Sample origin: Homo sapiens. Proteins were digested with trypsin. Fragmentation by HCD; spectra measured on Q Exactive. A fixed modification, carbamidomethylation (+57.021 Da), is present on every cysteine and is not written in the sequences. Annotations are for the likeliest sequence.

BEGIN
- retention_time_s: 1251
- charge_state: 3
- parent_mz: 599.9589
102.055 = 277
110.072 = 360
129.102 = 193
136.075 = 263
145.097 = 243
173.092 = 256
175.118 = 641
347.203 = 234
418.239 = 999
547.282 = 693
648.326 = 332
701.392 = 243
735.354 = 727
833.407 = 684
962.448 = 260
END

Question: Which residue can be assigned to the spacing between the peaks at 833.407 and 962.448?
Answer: The peaks are 129.041 apart, matching glutamate (E) with residue mass 129.043.

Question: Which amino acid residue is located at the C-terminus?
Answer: Arginine, symbol R.

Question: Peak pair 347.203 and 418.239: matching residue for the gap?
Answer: The gap comes to 71.036. The residue that fits is alanine (A), residue mass 71.037.

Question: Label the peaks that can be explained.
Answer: 175.118 y1 | 347.203 y3 | 418.239 y4 | 547.282 y5 | 648.326 y6 | 735.354 y7 | 833.407 b7 | 962.448 b8 | 145.097 int AT-CO | 173.092 int AT | 102.055 E immonium | 136.075 Y immonium

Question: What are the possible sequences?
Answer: VYRIEGDETSTEAATR
Reliability: 0.99